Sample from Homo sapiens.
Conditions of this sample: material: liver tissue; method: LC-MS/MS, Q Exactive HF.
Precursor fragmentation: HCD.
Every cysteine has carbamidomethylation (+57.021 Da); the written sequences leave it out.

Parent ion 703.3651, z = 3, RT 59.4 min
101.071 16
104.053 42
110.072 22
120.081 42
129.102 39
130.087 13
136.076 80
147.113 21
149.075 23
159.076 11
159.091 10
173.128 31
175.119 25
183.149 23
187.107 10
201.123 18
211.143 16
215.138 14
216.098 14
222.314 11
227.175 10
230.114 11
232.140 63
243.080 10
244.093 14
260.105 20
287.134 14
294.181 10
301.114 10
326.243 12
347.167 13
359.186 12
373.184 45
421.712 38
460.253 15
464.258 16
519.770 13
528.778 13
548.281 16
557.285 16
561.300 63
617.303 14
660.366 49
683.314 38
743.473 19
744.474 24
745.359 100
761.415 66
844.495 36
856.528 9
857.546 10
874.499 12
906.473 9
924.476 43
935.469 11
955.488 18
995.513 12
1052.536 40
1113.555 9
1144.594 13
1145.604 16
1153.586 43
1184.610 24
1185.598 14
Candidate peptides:
  PPHIGDQPLTGAYTVTLDGR, probability 99%
Formula: C93H146N26O30 | Calculated monoisotopic mass: 2107.0698 Da | Error: +1.7 ppm | Intensity explained: 67% | From protein: Flavin reductase (NADPH) (BLVRB, P30043) | Taxon: Homo sapiens | Observed mass: 2107.073 Da | Residues the ladder does not order: P1-D6
Matched peaks: 745.359 b7 | 136.076 Imm-Y | 761.415 y7 | 232.140 y2 | 561.300 y5 | 660.366 y6 | 373.184 b7²⁺ | 1153.586 y11 | 924.476 y8 | 1052.536 y10 | 421.712 b8²⁺ | 173.128 int. TV-CO | 175.119 y1 | 1184.610 b12 | 183.149 int. PL-CO | 110.072 Imm-H | 201.123 int. TV | 955.488 b9 | 548.281 b11-H2O²⁺ | 211.143 int. PL | 557.285 b11²⁺ | 101.071 Imm-Q | 460.253 y4 | 216.098 int. DQ-CO | 215.138 int. LT | 244.093 int. DQ | 617.303 b6 | 519.770 b10-H2O²⁺ | 528.778 b10²⁺ | 347.167 y3 | 995.513 y9 | 159.076 int. TG | 230.114 int. TGA | 301.114 int. GDQ | 1113.555 b11 | 906.473 y8-H2O